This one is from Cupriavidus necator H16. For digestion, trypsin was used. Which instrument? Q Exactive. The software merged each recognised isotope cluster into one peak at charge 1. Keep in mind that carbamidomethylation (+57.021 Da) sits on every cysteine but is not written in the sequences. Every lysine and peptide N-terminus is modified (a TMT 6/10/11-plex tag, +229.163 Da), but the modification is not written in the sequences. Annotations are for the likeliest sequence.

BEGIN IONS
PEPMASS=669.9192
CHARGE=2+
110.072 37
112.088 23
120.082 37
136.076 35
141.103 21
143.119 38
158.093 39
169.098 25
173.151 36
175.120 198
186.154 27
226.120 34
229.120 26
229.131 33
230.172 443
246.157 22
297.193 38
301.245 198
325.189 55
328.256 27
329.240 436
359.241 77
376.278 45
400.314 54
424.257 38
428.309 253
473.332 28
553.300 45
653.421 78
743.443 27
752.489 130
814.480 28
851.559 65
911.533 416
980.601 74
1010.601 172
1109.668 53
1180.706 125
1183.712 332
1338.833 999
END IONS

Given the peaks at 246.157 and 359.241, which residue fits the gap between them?
The gap equals 113.084 and corresponds to leucine or isoleucine (L/I), which has a residue mass of 113.084.

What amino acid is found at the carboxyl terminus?
Arginine, R.

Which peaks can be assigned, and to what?
immonium R-NH3 112.09 | PA-CO internal 141.10 | y1-NH3 158.09 | PA internal 169.10 | y1 175.12 | PAG internal 226.12 | VE internal 229.12 | y2-NH3 229.13 | cleaved tag 230.17 | y2 246.16 | a1 301.25 | VPAG internal 325.19 | b1 329.24 | y3 359.24 | a2 400.31 | PAGVV internal 424.26 | b2 428.31 | PAGVVE internal 553.30 | b5 653.42 | y7 743.44 | b6 752.49 | y8 814.48 | b7 851.56 | y9 911.53 | b8 980.60 | y10 1010.60 | prec 1338.83

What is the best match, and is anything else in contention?
VVPAGVVEIAR
Confidence in the match: 99%
Other contenders: none in contention

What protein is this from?
Conserved hypothetical secreted protein (H16_A3567, Q0K5U6), residues 128 to 138.